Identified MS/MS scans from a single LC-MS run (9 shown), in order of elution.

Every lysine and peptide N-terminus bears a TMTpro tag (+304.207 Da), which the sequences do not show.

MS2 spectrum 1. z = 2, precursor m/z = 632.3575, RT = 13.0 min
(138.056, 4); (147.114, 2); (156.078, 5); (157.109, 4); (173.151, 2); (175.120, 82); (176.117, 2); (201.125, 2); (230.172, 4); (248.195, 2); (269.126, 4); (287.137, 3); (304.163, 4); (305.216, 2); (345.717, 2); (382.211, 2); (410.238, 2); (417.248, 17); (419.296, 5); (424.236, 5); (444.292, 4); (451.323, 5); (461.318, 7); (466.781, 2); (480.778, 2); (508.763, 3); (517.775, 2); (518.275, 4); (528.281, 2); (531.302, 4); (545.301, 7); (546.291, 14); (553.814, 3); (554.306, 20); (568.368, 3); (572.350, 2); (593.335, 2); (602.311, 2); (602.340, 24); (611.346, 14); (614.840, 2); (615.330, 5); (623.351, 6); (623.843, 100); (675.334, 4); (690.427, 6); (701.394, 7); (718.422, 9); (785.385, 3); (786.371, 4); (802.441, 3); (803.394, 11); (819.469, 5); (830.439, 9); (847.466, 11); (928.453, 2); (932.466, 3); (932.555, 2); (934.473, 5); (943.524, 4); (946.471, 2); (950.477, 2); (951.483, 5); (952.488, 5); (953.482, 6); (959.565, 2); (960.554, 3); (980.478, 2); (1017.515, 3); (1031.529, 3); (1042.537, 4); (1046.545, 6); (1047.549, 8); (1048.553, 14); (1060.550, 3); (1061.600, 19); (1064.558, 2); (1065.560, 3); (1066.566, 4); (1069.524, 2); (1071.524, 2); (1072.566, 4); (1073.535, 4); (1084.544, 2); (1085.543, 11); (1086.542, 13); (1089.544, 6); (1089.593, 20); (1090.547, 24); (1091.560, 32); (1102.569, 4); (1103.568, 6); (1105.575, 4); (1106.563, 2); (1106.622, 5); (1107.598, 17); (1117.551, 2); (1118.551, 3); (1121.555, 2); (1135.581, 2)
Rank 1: RQEELER - 98%
Intensity explained: 51%; Observed mass: 1262.700 Da; Order not shown by the fragments: none
Ions assigned:
p-NH3 2+ 623.843
y1 175.120
b6 1089.593
a6 1061.600
y3 417.248
y4 546.291
b4 847.466
y6 803.394
b4-NH3 830.439
b3 718.422
b1 461.318
b6 2+ 545.301
b3-NH3 701.394
a3 690.427
p-H2O 2+ 623.351
a4 819.469
b4 2+ 424.236
b5-NH3 943.524
y2 304.163
b6-NH3 1072.566
y5 675.334
y1-H2O 157.109
y6-NH3 786.371
b5 960.554
y2-NH3 287.137
y6-H2O 785.385
b5 2+ 480.778
y4-H2O 528.281
a5 932.555
cleaved tag 305.216
b2-NH3 572.350

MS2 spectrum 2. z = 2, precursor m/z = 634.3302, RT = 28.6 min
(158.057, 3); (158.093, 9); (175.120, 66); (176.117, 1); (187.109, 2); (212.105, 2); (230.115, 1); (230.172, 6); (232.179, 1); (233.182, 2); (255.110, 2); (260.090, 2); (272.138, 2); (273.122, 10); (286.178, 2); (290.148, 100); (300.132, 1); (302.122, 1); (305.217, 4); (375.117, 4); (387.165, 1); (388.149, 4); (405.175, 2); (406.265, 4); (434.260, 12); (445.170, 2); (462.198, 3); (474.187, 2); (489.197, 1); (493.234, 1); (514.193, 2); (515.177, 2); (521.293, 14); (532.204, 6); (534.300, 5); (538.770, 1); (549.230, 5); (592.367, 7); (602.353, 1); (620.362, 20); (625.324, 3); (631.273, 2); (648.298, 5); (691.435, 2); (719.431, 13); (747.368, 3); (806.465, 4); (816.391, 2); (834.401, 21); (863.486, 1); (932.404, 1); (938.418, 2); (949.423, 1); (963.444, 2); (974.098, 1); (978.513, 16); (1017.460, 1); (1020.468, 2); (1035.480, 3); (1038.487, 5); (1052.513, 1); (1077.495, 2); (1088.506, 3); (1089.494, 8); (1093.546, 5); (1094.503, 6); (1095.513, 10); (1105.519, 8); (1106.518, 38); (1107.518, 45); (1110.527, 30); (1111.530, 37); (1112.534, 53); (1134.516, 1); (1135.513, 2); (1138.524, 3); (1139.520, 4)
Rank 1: ESVVSGDDR - 99%
Intensity explained: 54%; Observed mass: 1266.646 Da; Order not shown by the fragments: none
Ions assigned:
y2 290.148
y1 175.120
y8 834.401
b3 620.362
b7 978.513
b2 521.293
b4 719.431
b1 434.260
y2-NH3 273.122
y1-NH3 158.093
a3 592.367
y5-NH3 532.204
y5 549.230
y6 648.298
b8 1093.546
a1 406.265
SGDD internal 375.117
b5 806.465
cleaved tag 305.217
y3-NH3 388.149
y7 747.368
y4 462.198
p-H2O 2+ 625.324
a4 691.435
SGD internal 260.090
y6-NH3 631.273
y8-H2O 816.391
SV internal 187.109
y3 405.175
SVV internal 286.178
y2-H2O 272.138
y4-NH3 445.170
y3-H2O 387.165
b3-H2O 602.353
b6 863.486

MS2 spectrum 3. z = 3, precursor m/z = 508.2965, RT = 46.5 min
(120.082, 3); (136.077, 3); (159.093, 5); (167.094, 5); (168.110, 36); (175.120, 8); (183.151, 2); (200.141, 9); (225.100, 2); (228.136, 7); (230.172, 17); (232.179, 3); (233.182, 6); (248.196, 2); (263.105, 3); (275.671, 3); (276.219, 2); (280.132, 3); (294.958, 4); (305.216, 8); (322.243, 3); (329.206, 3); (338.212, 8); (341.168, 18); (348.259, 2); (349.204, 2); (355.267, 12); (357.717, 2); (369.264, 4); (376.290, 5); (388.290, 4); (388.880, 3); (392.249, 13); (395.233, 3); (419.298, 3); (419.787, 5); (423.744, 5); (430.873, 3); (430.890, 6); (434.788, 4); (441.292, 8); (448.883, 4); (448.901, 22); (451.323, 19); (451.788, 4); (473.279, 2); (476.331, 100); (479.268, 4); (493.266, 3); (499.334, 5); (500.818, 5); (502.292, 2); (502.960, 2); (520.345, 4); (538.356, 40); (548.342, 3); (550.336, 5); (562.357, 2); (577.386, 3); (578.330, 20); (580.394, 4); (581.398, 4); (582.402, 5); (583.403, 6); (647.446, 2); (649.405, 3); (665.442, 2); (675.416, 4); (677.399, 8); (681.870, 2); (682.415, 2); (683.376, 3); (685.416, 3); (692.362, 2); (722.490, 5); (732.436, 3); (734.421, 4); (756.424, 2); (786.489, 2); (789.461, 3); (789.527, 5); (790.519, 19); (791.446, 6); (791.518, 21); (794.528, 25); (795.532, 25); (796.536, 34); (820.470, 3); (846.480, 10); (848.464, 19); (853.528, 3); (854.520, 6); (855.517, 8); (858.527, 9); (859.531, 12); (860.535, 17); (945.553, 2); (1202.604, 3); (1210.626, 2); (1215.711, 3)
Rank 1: SWVGGGHSK - 99%
Intensity explained: 26%; Observed mass: 1521.868 Da; Order not shown by the fragments: none
Ions assigned:
y2 538.356
b2 578.330
b6 848.464
y1 451.323
b1 392.249
y6 846.480
y3 2+ 338.212
cleaved tag 305.216
b3 677.399
b5 791.446
imm(W) 159.093
y6 2+ 423.744
a2 550.336
b4 734.421
y3 675.416
y2-H2O 520.345
a6 820.470
a3 649.405
b7 2+ 493.266
y5 789.461
y4 732.436
y5 2+ 395.233
y3-H2O 2+ 329.206
y7 2+ 473.279
y7 945.553
p-H2O 3+ 502.292
y4-H2O 2+ 357.717

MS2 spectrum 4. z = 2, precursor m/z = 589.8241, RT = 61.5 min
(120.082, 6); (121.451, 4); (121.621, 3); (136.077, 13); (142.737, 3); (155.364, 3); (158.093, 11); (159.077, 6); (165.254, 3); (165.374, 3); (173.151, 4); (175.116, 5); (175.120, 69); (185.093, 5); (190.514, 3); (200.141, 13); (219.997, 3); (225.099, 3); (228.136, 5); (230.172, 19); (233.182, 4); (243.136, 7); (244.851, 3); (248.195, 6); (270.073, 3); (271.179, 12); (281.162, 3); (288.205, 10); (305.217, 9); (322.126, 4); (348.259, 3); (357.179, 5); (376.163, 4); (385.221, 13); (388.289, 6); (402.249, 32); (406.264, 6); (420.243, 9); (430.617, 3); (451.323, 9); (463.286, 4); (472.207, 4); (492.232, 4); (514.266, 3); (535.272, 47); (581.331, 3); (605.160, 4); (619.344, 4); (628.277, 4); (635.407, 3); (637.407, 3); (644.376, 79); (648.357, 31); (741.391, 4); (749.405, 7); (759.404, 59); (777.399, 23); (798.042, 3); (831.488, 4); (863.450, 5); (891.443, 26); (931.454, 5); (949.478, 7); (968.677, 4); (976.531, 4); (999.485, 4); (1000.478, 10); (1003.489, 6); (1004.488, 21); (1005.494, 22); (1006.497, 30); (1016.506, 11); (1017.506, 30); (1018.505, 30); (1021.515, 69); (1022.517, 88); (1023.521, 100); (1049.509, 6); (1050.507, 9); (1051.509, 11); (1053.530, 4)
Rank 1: DDLENIR - 98%
Intensity explained: 40%; Observed mass: 1177.634 Da; Order not shown by the fragments: none
Ions assigned:
y5 644.376
y1 175.120
y6 759.404
b2 535.272
y3 402.249
b3 648.357
b5 891.443
b4 777.399
y3-NH3 385.221
y2-NH3 271.179
y1-NH3 158.093
y2 288.205
b1 420.243
cleaved tag 305.217
a4 749.405
LEN internal 357.179
a5 863.450
DLEN internal 472.207
y6-H2O 741.391
y4-NH3 514.266

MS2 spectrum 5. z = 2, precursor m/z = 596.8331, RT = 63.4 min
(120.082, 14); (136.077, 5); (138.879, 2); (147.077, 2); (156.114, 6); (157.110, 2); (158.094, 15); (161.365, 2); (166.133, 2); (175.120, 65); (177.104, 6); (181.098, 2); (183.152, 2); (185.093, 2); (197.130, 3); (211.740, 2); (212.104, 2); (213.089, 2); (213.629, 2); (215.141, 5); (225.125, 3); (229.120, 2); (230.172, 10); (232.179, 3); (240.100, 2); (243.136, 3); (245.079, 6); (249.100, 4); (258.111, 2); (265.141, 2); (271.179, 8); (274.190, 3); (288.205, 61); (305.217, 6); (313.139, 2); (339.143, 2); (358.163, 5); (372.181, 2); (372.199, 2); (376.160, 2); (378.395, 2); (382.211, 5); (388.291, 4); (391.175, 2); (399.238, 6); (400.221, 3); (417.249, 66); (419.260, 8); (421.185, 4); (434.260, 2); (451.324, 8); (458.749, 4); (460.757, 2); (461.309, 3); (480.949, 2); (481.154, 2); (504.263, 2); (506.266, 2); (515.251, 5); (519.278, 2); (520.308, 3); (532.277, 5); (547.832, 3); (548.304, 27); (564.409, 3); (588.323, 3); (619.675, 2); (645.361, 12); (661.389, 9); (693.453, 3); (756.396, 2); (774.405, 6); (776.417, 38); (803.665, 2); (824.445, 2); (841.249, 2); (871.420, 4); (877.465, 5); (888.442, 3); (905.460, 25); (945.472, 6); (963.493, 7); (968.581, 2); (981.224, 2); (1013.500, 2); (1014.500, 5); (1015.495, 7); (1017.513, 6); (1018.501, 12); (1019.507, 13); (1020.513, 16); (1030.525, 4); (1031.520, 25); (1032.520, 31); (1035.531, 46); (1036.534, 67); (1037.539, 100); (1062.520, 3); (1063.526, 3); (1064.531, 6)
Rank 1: NEIDELR - 99%
Intensity explained: 44%; Observed mass: 1191.652 Da; Order not shown by the fragments: none
Ions assigned:
y3 417.249
y1 175.120
y2 288.205
b4 776.417
b2 548.304
b5 905.460
y1-NH3 158.094
y5 645.361
b3 661.389
b1 419.260
y2-NH3 271.179
DE internal 245.079
cleaved tag 305.217
y6 774.405
y3-H2O 399.238
EID internal 358.163
a5 877.465
y4 532.277
y4-NH3 515.251
EI-CO internal 215.141
b5-NH3 888.442
EI internal 243.136
a2 520.308
EI-H2O internal 225.125
y3-NH3 400.221
p-NH3 2+ 588.323
ID internal 229.120
y1-H2O 157.110
y6-H2O 756.396

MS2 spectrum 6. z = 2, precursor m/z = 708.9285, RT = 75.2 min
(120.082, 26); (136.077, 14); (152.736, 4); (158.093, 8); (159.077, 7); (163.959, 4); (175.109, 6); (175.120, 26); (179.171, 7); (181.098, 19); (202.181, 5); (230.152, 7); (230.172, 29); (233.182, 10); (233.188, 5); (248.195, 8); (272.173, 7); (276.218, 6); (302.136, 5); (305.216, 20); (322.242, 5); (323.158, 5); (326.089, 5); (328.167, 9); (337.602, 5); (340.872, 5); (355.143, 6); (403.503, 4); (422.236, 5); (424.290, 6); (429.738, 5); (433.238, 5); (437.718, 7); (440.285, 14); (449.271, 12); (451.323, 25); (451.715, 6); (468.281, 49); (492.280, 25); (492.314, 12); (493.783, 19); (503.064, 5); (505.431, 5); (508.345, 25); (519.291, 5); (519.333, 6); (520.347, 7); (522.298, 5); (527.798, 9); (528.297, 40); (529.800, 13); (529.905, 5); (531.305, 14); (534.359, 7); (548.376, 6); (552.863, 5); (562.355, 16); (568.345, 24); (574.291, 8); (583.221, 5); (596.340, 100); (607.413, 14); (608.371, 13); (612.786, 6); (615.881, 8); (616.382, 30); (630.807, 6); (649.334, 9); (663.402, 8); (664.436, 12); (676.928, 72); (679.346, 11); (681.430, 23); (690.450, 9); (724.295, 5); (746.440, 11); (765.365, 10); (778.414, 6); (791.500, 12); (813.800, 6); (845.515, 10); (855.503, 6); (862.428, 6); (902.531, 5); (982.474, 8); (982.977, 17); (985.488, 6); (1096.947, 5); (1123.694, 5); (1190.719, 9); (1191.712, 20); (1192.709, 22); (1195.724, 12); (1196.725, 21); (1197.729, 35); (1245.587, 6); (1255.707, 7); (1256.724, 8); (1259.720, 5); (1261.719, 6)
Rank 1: SGLTM[+15.9949]VGK - 90%
Intensity explained: 20%; Observed mass: 1415.842 Da; Order not shown by the fragments: S1-G2
Ions assigned:
p-CH4SO 2+ 676.928
y2 508.345
y1 451.323
cleaved tag 305.216
b3 562.355
y3 607.413
b2 449.271
y5-CH4SO 791.500
b5-CH4SO 746.440
b6-CH4SO 845.515
y4-CH4SO 690.450
b4 663.402
a3 534.359
y5 855.503
b7-CH4SO 902.531

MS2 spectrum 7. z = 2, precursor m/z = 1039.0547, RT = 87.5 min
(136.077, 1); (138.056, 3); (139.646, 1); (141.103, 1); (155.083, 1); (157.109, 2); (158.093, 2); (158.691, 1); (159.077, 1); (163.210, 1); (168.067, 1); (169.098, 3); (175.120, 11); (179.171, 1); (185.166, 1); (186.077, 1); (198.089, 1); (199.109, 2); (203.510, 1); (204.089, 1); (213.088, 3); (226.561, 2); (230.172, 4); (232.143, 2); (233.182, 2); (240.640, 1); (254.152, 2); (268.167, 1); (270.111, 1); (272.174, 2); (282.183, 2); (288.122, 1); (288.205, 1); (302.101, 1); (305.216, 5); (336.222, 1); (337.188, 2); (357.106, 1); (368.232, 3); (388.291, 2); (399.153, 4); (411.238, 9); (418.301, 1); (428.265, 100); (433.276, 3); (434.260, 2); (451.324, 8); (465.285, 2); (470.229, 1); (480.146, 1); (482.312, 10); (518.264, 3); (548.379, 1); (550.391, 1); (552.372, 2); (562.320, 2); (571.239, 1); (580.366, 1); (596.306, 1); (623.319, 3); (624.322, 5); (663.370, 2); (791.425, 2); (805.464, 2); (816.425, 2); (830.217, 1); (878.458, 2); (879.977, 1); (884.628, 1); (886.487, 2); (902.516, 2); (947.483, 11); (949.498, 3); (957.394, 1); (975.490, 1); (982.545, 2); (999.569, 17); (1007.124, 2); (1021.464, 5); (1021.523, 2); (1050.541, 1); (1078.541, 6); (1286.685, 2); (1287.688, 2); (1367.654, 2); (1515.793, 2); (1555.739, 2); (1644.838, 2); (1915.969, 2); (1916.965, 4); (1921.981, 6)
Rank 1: QETQSAEPPPPEPPRI - 99%
Intensity explained: 22%; Observed mass: 2076.095 Da; Order not shown by the fragments: P10-E12, R15-I16
Ions assigned:
y9 999.569
y4 482.312
b7 1078.541
cleaved tag 305.216
b6 949.498
b1 433.276
y3-NH3 368.232
b2 562.320
y7 805.464
b5 878.458
y15 1644.838
b4 791.425
y8 902.516
y12 iso1 1287.688
y12 1286.685
y4-NH3 465.285
y14 1515.793
y9-NH3 982.545
b3 663.370
a7 1050.541
y2 288.205

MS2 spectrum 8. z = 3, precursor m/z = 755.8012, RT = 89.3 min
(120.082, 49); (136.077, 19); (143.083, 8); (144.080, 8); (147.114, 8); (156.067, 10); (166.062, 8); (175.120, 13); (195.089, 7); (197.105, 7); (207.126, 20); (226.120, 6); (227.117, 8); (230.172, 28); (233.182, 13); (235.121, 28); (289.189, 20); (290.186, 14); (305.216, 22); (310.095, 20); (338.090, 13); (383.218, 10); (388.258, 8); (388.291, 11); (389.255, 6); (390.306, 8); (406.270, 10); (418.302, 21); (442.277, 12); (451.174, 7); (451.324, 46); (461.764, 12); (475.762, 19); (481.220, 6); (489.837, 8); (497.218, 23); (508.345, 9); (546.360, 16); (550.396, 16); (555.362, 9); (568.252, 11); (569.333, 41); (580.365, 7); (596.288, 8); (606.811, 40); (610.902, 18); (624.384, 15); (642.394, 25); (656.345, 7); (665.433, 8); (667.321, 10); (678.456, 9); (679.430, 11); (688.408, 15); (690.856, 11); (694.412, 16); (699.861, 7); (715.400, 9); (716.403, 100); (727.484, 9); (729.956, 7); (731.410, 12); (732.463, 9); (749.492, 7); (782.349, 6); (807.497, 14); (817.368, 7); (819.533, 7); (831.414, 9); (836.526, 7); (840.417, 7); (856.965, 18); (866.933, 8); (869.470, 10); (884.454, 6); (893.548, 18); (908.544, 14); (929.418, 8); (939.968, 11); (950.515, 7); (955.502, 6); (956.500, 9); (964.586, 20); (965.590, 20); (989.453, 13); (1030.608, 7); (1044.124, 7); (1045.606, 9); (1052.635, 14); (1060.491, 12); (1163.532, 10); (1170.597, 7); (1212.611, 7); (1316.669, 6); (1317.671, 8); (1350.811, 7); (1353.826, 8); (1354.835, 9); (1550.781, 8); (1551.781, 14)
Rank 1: LKQIEHTLNEK - 90%
Intensity explained: 15%; Observed mass: 2264.382 Da; Order not shown by the fragments: K2-Q3, I4-E5
Ions assigned:
y1 451.324
cleaved tag 305.216
b1 418.302
b5 2+ 610.902
y3 694.412
y5 908.544
y4 807.497
b6 2+ 679.430
y6 1045.606
b3 2+ 489.837
a1 390.306
b7 2+ 729.956
y2 580.365

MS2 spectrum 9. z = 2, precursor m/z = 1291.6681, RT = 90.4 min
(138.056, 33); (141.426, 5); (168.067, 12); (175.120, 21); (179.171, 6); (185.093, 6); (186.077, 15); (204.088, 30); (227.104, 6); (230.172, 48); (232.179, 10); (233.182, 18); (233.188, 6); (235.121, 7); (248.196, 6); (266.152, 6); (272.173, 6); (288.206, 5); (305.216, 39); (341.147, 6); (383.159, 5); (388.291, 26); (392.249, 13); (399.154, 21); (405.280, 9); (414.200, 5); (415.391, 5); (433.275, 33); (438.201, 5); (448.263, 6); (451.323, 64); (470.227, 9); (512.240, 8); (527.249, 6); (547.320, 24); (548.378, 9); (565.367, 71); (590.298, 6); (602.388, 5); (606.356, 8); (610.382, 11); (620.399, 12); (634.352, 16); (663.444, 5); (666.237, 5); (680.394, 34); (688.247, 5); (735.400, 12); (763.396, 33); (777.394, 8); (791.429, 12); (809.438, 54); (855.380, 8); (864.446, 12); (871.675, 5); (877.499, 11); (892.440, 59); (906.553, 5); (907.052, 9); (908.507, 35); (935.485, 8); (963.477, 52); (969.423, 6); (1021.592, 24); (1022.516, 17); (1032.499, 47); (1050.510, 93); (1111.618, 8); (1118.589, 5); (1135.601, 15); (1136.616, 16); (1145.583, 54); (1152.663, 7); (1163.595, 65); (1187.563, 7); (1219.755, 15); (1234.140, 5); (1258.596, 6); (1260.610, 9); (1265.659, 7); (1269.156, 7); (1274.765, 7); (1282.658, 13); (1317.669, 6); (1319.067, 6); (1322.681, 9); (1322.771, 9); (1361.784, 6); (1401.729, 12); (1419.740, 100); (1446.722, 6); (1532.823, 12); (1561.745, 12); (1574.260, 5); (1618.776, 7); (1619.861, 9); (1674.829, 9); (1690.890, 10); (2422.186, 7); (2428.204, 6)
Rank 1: QNSEEASLPGEDIVEDNK - 99%
Intensity explained: 67%; Observed mass: 2581.322 Da; Order not shown by the fragments: none
Ions assigned:
y10 1419.740
b7 1050.510
y2 565.367
b8 1163.595
y1 451.323
b5 892.440
b8-H2O 1145.583
y4 809.438
b6 963.477
b7-H2O 1032.499
cleaved tag 305.216
y5 908.507
y3 680.394
b1 433.275
b4 763.396
b2 547.320
y6 1021.592
PGED internal 399.154
a7 1022.516
y7 1136.616
b3 634.352
a8 1135.601
p-H2O 2+ 1282.658
y10-H2O 1401.729
y11 1532.823
b12 1561.745
a4 735.400
y4-H2O 791.429
a5 864.446
y13 1690.890
y9 1322.681
b13 1674.829
a1 405.280
y12 1619.861
a6 935.485
PGEDI internal 512.240
a3 606.356
y8 1265.659
b10 1317.669
b11 1446.722

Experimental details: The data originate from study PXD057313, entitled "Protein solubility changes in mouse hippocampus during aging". Taxon: Mus musculus. Experimental condition: run type: fraction series; material: hippocampus; fraction: 10. Digest: trypsin. Which instrument and fragmentation? Orbitrap Exploris 480 and HCD.